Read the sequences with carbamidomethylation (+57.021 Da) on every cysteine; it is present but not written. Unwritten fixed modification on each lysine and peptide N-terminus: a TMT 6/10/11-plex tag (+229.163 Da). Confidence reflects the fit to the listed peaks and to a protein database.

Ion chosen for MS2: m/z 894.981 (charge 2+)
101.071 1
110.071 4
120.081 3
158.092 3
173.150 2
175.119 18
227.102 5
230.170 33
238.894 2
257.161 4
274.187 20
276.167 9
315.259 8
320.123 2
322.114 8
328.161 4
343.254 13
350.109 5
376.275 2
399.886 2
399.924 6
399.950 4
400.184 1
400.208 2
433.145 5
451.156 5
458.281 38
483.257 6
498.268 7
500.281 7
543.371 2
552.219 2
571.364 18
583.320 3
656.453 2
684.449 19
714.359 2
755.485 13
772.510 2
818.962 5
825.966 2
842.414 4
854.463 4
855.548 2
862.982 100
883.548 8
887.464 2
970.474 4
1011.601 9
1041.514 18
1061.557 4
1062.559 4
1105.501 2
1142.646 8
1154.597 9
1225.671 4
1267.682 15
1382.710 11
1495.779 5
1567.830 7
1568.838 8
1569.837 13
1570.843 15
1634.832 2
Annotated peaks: 101.071 is Q immonium, 158.092 is y1-NH3, 175.119 is y1, 230.170 is cleaved tag, 257.161 is y2-NH3, 274.187 is y2, 315.259 is a1, 328.161 is int. AQQ, 343.254 is b1, 458.281 is b2, 483.257 is y4-NH3, 500.281 is y4, 543.371 is a3, 571.364 is b3, 583.320 is y5-CH4SO, 656.453 is a4, 684.449 is b4, 714.359 is y6-CH4SO, 755.485 is b5, 842.414 is y7-CH4SO, 855.548 is a6, 862.982 is p-CH4SO 2+, 883.548 is b6, 970.474 is y8-CH4SO, 1011.601 is b7, 1041.514 is y9-CH4SO, 1142.646 is b8, 1154.597 is y10-CH4SO, 1267.682 is y11-CH4SO, 1382.710 is y12-CH4SO
Proposed peptides:
1. LDLIAQQMM[+15.9949]PEVR: 95%
PTMs: oxidation on M9
Formula: C74[13C]4H134N19[15N]O23S2
Matched intensity: 72%
Backbone bonds with an ion: 11 of 12
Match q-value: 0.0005
Taxon: Rattus norvegicus
Neutral mass: 1787.947 Da

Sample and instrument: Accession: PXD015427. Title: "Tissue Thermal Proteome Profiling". Sample origin: Rattus norvegicus. Thermal proteome profiling is applied to tissues from animals dosed with the histone deacetylase inhibitor panobinostat, and to whole blood, to map proteome-wide thermal stability and organ-specific target and off-target engagement. Samples heated across a temperature range are multiplexed with TMT10 labels, so each run holds several temperature points. The protease here was trypsin. Precursors were fragmented using HCD; instrument: Q Exactive.